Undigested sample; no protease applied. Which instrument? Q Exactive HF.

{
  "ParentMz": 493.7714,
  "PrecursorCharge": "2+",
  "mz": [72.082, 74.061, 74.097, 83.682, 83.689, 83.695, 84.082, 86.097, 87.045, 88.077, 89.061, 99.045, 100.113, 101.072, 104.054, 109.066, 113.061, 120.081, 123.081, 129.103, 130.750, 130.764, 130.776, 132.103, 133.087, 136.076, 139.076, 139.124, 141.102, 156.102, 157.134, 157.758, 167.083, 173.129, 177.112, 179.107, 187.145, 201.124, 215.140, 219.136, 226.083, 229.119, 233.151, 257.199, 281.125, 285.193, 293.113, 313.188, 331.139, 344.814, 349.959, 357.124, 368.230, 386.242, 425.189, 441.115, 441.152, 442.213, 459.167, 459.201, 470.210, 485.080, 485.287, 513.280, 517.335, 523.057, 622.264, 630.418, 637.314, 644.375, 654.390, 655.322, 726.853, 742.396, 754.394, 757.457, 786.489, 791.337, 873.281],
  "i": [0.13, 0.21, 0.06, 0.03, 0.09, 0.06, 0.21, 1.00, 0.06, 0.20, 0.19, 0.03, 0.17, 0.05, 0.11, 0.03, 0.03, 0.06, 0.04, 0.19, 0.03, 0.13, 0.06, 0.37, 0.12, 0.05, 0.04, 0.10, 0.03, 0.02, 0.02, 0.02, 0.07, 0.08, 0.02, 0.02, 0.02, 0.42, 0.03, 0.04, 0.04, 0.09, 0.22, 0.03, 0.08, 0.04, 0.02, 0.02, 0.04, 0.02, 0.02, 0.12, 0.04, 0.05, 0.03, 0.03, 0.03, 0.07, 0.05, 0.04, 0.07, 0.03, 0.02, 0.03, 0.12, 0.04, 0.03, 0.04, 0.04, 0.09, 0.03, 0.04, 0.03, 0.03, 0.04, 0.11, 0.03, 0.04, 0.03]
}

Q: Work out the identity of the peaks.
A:
- y1, 132.103
- y2, 233.151
- y5, 517.335
- y6, 630.418
- b2, 226.083
- b3, 357.124
- b4, 470.210
- b6, 655.322
- b7, 754.394
- y2-H2O, 215.140
- b6-H2O, 637.314
- a4, 442.213
- internal KGV, 285.193
- internal KGVT, 386.242
- imm. V, 72.082
- imm. T, 74.061
- imm. K-NH3, 84.082
- imm. L/I, 86.097
- imm. Q, 101.072
- imm. M, 104.054

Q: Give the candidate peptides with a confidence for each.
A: (pyro)-QNMIKGVTL (prob. 0.99)

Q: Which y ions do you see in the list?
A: y1, y2, y5 and y6.

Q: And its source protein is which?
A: Large ribosomal subunit protein uL6 (RPL9, P32969), residues 78 to 86.

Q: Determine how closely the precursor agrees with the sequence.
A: +1.6 ppm, based on a calculated m/z of 493.7706.

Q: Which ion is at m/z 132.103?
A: Identity of m/z 132.103: y1 - the last residue (L), charge 1+.